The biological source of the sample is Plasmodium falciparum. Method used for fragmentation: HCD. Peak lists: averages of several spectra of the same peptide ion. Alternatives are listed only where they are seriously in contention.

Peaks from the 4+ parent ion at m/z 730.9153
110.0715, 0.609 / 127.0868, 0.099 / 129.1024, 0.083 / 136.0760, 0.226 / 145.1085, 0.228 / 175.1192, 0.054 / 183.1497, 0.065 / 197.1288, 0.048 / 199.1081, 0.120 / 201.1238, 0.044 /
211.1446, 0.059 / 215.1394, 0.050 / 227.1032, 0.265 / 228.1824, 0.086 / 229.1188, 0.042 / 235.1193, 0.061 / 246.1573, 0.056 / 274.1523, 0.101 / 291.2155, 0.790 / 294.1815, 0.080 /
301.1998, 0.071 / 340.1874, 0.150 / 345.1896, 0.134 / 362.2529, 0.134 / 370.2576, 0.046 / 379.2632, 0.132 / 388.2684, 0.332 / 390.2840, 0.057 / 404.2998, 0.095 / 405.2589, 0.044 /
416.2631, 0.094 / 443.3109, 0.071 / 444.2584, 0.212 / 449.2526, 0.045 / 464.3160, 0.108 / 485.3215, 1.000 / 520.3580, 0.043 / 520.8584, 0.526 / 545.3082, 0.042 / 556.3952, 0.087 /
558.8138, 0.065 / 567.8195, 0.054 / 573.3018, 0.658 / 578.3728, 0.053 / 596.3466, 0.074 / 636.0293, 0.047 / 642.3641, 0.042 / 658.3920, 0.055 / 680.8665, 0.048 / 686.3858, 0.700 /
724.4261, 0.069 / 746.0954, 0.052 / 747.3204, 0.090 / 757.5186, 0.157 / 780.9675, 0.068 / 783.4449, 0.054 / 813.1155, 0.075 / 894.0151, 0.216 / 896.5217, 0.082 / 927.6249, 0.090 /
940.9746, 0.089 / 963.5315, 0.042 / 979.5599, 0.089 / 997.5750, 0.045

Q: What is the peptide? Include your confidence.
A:
1) [iTRAQ4plex]-EAVELPLTHPELYEDIGIK[iTRAQ4plex]PPK[iTRAQ4plex]: almost certain

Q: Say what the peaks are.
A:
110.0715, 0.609 [imm(H)] / 127.0868, 0.099 [unknown] / 129.1024, 0.083 [unknown] / 136.0760, 0.226 [imm(Y)] / 145.1085, 0.228 [cleaved tag] / 175.1192, 0.054 [unknown] / 183.1497, 0.065 [internal LP-CO] / 197.1288, 0.048 [internal LT-H2O] / 199.1081, 0.120 [internal PE-CO] / 201.1238, 0.044 [internal VE-CO] /
211.1446, 0.059 [internal LP] / 215.1394, 0.050 [internal LT] / 227.1032, 0.265 [internal PE] / 228.1824, 0.086 [unknown] / 229.1188, 0.042 [internal VE] / 235.1193, 0.061 [internal HP] / 246.1573, 0.056 [a1] / 274.1523, 0.101 [b1] / 291.2155, 0.790 [y1] / 294.1815, 0.080 [unknown] /
301.1998, 0.071 [unknown] / 340.1874, 0.150 [internal ELP] / 345.1896, 0.134 [b2] / 362.2529, 0.134 [unknown] / 370.2576, 0.046 [y2-H2O] / 379.2632, 0.132 [y4^2] / 388.2684, 0.332 [y2] / 390.2840, 0.057 [unknown] / 404.2998, 0.095 [unknown] / 405.2589, 0.044 [unknown] /
416.2631, 0.094 [a3] / 443.3109, 0.071 [internal GIK[iTRAQ4plex]] / 444.2584, 0.212 [b3] / 449.2526, 0.045 [internal PLTH] / 464.3160, 0.108 [y6^2] / 485.3215, 1.000 [y3] / 520.3580, 0.043 [unknown] / 520.8584, 0.526 [y7^2] / 545.3082, 0.042 [a4] / 556.3952, 0.087 [internal IGIK[iTRAQ4plex]] /
558.8138, 0.065 [b9-H2O^2] / 567.8195, 0.054 [b9^2] / 573.3018, 0.658 [b4] / 578.3728, 0.053 [y8^2] / 596.3466, 0.074 [y13^3] / 636.0293, 0.047 [unknown] / 642.3641, 0.042 [unknown] / 658.3920, 0.055 [a5] / 680.8665, 0.048 [b11^2] / 686.3858, 0.700 [b5] /
724.4261, 0.069 [y10^2] / 746.0954, 0.052 [unknown] / 747.3204, 0.090 [internal PELYED] / 757.5186, 0.157 [y4] / 780.9675, 0.068 [y11^2] / 783.4449, 0.054 [b6] / 813.1155, 0.075 [unknown] / 894.0151, 0.216 [y13^2] / 896.5217, 0.082 [b7] / 927.6249, 0.090 [y6] /
940.9746, 0.089 [b15^2] / 963.5315, 0.042 [unknown] / 979.5599, 0.089 [b8-H2O] / 997.5750, 0.045 [b8]

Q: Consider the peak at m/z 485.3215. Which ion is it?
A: That's y3 at m/z 485.3215, in other words the last 3 residues (PPK), charge 1+.